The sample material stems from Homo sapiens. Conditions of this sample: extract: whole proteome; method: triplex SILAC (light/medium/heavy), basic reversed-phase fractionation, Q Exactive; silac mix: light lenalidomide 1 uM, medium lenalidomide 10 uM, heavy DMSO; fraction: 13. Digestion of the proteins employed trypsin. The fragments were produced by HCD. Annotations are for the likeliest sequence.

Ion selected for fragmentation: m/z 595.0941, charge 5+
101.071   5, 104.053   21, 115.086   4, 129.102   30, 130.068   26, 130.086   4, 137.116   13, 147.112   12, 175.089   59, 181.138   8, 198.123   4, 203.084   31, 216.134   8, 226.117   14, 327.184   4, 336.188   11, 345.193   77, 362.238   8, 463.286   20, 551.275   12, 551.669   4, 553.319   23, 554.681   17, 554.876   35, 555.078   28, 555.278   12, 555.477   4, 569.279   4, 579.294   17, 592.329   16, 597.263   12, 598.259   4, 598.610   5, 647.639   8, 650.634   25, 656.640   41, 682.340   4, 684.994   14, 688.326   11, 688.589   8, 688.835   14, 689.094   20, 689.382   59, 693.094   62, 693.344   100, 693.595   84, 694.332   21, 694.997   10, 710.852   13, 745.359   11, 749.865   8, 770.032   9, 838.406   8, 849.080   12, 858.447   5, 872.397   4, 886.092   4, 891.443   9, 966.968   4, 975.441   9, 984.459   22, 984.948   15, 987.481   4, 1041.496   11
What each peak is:
| m/z | ion |
|---|---|
| 147.112 | y1 +K |
| 362.238 | y3 +SK |
| 463.286 | y4 +T |
| 592.329 | y5 +E |
| 689.382 | y6 +P |
| 345.193 | y6²⁺ |
| 891.443 | y23³⁺ |
| 554.681 | y24⁵⁺ +P |
| 203.084 | b2 +MA |
| 129.102 | y1-H2O |
| 130.086 | y1-NH3 |
| 336.188 | y6-H2O²⁺ |
| 175.089 | a2 |
| 597.263 | internal PQENQ |
| 101.071 | Imm-Q |
| 104.053 | Imm-M |
| 554.876 | y24⁵⁺ isotope |
| 555.078 | y24⁵⁺ 2nd isotope |
| 555.278 | y24⁵⁺ 3rd isotope |
Candidates, best first:
1) MAPQENQLQEKENSRPDSSLPETSKK - highly likely, 90%
Mods: none
Chemical formula: C122H203N37O47S
Precursor mass error: -0.4 ppm
Explained intensity: 39%
Bond coverage: 7 of 25
From protein: DNA repair protein XRCC4 (XRCC4, Q13426)
Species: Homo sapiens
Stretches of unproven order: M1-A2, Q4-L20, S24-K25